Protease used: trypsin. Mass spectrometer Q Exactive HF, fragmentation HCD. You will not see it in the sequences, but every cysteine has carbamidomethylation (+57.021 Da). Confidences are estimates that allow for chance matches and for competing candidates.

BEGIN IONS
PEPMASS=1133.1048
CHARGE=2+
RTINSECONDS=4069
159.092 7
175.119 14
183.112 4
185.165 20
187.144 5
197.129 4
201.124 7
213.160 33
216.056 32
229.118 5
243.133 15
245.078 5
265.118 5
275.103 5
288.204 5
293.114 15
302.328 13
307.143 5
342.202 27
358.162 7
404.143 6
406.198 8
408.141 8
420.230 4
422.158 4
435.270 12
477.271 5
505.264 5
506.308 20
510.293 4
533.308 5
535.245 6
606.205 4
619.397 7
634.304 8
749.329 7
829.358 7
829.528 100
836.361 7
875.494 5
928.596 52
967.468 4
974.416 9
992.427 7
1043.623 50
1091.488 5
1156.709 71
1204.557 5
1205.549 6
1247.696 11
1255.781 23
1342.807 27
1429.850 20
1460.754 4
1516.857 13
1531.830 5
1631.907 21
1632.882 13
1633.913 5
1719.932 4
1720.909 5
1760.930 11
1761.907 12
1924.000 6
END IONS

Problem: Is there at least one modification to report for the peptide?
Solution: None to report.

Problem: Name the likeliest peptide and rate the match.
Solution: VLEYEDSSSVLDVPLLAFLR
Assignment confidence: 99%
Also possible: n/a

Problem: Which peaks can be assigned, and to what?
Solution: {"y1": 175.12, "y2": 288.20, "y3": 435.27, "y4": 506.31, "y5": 619.40, "y7": 829.53, "y8": 928.60, "y9": 1043.62, "y10": 1156.71, "y11": 1255.78, "y12": 1342.81, "y13": 1429.85, "y14": 1516.86, "y15": 1631.91, "y16": 1760.93, "y17": 1924.00, "b2": 213.16, "b3": 342.20, "b4": 505.26, "b5": 634.30, "b6": 749.33, "b7": 836.36, "b9-H2O": 992.43, "b10-H2O": 1091.49, "b11-H2O": 1204.56, "a2": 185.17, "a4": 477.27, "int(VP)": 197.13, "int(LD-CO)": 201.12, "int(LD)": 229.12, "int(LE)": 243.13, "int(ED)": 245.08, "int(EY-CO)": 265.12, "int(EY-H2O)": 275.10, "int(EY)": 293.11, "int(EYE-H2O)": 404.14, "int(LEY)": 406.20, "int(YED)": 408.14, "int(EYE)": 422.16}

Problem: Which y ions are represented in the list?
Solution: y1, y2, y3, y4, y5, y7, y8, y9, y10, y11, y12, y13, y14, y15, y16 and y17.

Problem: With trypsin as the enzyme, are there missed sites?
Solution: Zero.